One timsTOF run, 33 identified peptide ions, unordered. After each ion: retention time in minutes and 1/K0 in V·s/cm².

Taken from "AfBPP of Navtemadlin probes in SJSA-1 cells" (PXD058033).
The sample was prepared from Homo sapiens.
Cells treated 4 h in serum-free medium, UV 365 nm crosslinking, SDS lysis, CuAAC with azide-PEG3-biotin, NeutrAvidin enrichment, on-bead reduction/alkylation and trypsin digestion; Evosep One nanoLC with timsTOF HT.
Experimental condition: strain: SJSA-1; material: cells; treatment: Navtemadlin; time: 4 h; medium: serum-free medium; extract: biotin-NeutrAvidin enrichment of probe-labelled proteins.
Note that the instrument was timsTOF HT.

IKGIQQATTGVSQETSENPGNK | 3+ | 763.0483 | 6.9 min | 0.970
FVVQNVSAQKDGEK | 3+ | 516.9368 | 5.8 min | 0.856
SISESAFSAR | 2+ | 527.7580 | 7.5 min | 0.892
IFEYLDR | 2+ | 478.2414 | 10.9 min | 0.861
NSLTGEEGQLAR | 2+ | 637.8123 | 7.2 min | 0.965
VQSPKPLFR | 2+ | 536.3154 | 7.5 min | 0.918
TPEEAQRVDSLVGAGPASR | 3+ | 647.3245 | 9.3 min | 0.885
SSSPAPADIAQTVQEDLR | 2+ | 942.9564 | 16.0 min | 1.197
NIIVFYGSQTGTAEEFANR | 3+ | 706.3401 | 15.6 min | 0.991
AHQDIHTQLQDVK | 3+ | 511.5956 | 5.4 min | 0.885
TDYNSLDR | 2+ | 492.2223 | 4.7 min | 0.859
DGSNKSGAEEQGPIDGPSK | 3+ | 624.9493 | 4.0 min | 0.863
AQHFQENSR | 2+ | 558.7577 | 2.3 min | 0.882
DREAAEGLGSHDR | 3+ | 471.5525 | 3.1 min | 0.857
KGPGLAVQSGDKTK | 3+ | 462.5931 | 3.5 min | 0.860
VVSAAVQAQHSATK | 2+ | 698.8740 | 3.8 min | 1.057
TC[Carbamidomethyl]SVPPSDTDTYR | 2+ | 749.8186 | 5.0 min | 0.997
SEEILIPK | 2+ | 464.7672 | 9.3 min | 0.857
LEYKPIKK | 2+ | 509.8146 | 4.1 min | 0.892
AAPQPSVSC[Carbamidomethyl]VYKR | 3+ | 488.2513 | 6.4 min | 0.859
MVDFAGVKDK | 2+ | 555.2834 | 7.9 min | 0.943
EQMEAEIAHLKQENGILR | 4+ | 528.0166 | 12.9 min | 0.864
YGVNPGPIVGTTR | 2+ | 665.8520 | 9.5 min | 1.000
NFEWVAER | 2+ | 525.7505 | 10.2 min | 0.877
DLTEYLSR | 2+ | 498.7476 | 12.3 min | 0.874
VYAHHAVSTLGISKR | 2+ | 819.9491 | 5.6 min | 1.164
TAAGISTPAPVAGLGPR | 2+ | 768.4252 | 11.8 min | 1.058
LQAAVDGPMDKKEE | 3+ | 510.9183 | 5.8 min | 0.858
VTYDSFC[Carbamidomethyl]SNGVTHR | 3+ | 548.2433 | 7.6 min | 0.868
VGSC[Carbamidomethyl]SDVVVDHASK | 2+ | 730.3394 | 4.6 min | 1.005
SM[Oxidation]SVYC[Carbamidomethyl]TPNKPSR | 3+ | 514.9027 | 4.1 min | 0.857
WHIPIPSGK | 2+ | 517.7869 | 10.4 min | 0.893
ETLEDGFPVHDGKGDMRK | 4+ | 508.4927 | 7.8 min | 0.863